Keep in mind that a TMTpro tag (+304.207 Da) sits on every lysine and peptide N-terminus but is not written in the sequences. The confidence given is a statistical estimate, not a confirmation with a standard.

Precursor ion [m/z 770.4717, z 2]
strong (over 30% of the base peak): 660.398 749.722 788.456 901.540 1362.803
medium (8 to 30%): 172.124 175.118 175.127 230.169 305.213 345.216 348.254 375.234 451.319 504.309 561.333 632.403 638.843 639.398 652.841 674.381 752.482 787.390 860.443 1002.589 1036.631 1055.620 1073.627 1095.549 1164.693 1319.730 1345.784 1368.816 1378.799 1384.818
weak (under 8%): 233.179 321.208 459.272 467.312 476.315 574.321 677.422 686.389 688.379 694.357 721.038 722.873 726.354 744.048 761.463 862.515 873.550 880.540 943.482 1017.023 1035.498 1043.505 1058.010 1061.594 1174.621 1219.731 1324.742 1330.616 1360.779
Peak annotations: 451.319 (y1+) | 639.398 (y3+) | 752.482 (y4+) | 880.540 (y5+) | 660.398 (b3+) | 788.456 (b4+) | 901.540 (b5+) | 1002.589 (b6+) | 632.403 (a3+) | 873.550 (a5+) | 761.463 (parent-H2O++) | 305.213 (tag ion)
Candidate: LNQQLTSK, 0.95
Elemental formula: C55[13C]14H120N14[15N]4O20; Calculated mass: 1538.9277 Da; Backbone bonds with an ion: 5 of 7; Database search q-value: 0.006; Source protein: Golgb1 protein (Golgb1, B2RWW2); Residues: 2785-2792; Protein's organism: Mus musculus; Order not fixed by the main ion series: L1-Q3

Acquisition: Sample from Mus musculus. The protease here was trypsin. Data were collected on Orbitrap Fusion Lumos.